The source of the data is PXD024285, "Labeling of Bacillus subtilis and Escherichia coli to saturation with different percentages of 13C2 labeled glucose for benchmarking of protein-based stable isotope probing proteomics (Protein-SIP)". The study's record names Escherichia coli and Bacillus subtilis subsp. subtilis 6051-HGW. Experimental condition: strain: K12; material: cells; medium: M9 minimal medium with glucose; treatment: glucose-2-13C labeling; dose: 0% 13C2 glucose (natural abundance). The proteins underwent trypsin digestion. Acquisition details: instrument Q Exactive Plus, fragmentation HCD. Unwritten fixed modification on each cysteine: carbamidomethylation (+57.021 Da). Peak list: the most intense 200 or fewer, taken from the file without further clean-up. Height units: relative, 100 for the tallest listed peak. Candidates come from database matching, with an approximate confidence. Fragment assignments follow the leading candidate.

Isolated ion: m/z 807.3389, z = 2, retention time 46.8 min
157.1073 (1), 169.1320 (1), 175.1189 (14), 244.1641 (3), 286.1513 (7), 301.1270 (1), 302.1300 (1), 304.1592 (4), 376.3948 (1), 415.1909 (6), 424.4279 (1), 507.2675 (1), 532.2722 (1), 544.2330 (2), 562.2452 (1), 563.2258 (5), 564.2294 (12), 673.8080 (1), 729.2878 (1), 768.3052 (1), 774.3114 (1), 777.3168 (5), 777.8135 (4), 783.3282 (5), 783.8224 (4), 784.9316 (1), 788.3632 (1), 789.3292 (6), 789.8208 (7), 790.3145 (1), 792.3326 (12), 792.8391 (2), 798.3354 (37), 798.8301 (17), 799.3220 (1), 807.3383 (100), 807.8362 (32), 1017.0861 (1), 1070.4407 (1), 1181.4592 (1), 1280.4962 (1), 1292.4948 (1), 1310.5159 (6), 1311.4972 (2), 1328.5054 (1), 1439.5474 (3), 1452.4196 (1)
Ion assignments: 157.1073 y(1)-H2O, 175.1189 y(1), 286.1513 b(2), 304.1592 y(2), 415.1909 b(3), 532.2722 y(4), 544.2330 b(4), 729.2878 y(13)(2+), 798.3354 prec-H2O(2+), 798.8301 prec-H2O(2+) M+1, 807.3383 prec(2+), 807.8362 prec(2+) M+1, 1070.4407 y(10), 1181.4592 b(11), 1292.4948 b(12)-H2O, 1310.5159 b(12), 1311.4972 y(12)-NH3, 1328.5054 y(12), 1439.5474 b(13)
Potential peptides:
1. REEESAAAAEVEER + a calcium ion in place of two protons (+37.947 Da) (site open) - high, 90%
Protein: DNA-binding protein H-NS (hns, P0ACG0); Protein positions: 41-54; Protein's organism: Escherichia coli; Observed mass: 1612.663 Da